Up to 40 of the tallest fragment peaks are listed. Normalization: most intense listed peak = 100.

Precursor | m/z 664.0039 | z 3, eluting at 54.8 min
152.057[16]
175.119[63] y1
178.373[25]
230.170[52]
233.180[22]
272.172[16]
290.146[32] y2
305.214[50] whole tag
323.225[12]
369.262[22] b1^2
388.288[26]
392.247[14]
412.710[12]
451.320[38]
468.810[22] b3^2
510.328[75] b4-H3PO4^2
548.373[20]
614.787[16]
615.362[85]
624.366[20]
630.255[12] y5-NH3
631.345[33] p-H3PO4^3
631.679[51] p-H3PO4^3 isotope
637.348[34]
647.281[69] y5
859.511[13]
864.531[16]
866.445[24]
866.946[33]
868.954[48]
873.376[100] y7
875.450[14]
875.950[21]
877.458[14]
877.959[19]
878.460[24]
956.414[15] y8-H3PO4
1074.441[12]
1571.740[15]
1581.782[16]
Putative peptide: [TMTpro]-K[TMTpro]AQT[Phospho]PEPMEDR
Assignment confidence: confident, 99%
Modifications: a TMTpro tag on the N-terminus, a TMTpro tag on K1 and phosphorylation on T4
Calculated mass: 1988.9888 Da
Matched intensity: 45%
Bond coverage: 6 of 10
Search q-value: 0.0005
Protein: Coiled-coil domain-containing protein 9B (Ccdc9b, A3KGF9)
Location: 493-503
Order taken from the database: A2-Q3, P5-E6, P7-E9

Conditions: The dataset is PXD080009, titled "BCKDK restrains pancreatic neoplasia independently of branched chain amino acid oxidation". Origin (species): Mus musculus. Mouse pancreas tissue from a KRAS G12D PanIN model was analysed to study the role of BCKDK and BCKDH complex loss in pancreatic neoplasia. Phosphopeptides were enriched and quantified with TMT 16-plex labelling. Recorded for this sample: material: pancreas tissue; extract: phosphopeptide enrichment (Fe-NTA). The protease here was trypsin. Precursors were fragmented using HCD; instrument: Orbitrap Fusion Lumos.